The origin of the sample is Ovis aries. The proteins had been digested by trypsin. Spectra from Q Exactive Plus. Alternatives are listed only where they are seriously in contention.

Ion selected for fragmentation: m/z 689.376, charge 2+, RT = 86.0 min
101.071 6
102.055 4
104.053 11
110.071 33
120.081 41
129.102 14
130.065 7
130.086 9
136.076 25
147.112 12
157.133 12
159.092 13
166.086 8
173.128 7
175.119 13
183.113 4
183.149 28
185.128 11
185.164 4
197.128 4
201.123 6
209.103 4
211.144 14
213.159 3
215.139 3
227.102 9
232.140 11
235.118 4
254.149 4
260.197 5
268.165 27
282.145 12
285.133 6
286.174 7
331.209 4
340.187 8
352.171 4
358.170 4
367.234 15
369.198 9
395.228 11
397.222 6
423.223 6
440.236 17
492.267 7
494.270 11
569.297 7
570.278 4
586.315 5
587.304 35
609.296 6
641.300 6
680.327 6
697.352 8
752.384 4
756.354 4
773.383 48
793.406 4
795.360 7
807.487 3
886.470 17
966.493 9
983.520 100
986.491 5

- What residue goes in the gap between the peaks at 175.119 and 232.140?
  The observed gap, 57.021, agrees with the residue mass of glycine (G), 57.021.

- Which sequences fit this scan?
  {"[Gln->pyro-Glu]-QVALPLWFAHGR": "99%"}

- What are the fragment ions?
  175.119 [y1] | 232.140 [y2] | 369.198 [y3] | 440.236 [y4] | 587.304 [y5] | 773.383 [y6] | 886.470 [y7] | 983.520 [y8] | 492.267 [y8^2+] | 282.145 [b3] | 395.228 [b4] | 352.171 [y3-NH3] | 570.278 [y5-NH3] | 756.354 [y6-NH3] | 966.493 [y8-NH3] | 183.113 [a2] | 254.149 [a3] | 367.234 [a4] | 157.133 [internal-AL-CO] | 183.149 [internal-LP-CO] | 185.128 [internal-AL] | 209.103 [internal-AH] | 211.144 [internal-LP] | 397.222 [internal-PLW] | 752.384 [internal-PLWFAH] | 101.071 [imm. Q] | 110.071 [imm. H] | 120.081 [imm. F] | 159.092 [imm. W]